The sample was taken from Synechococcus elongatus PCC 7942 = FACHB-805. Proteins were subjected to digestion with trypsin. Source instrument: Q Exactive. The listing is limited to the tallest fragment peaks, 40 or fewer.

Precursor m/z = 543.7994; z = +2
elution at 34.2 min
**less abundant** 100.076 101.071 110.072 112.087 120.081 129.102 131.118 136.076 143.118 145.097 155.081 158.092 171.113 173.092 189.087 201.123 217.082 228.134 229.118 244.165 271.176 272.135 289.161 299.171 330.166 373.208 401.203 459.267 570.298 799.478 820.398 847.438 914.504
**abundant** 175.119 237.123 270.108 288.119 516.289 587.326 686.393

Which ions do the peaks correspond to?
y1 +R = 175.12, y2 +N = 289.16, y4 +GI = 459.27, y5 +G = 516.29, y6 +A = 587.33, y7 +V = 686.39, y8 +L = 799.48, y9 +D = 914.50, b2 +AT = 173.09, b3 +D = 288.12, b4 +L = 401.20, y1-NH3 = 158.09, y2-NH3 = 272.14, y6-NH3 = 570.30, b2-H2O = 155.08, b3-H2O = 270.11, a2 = 145.10, a4 = 373.21, internal-VA-CO = 143.12, internal-VA = 171.11, internal-TD-CO = 189.09, internal-DL-CO = 201.12, internal-TD = 217.08, internal-IN = 228.13, internal-DL = 229.12, internal-AGGI = 299.17, internal-TDL = 330.17, imm. R-NH3 = 112.09

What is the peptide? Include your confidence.
  ATDLVAGGINR - 0.99

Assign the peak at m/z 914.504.
For m/z 914.504, the assignment is y9: the last 9 residues (DLVAGGINR), charge 1+.

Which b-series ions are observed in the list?
b2, b3 and b4.

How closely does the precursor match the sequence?
The m/z should be 543.7987 in theory, so the error is +1.2 ppm.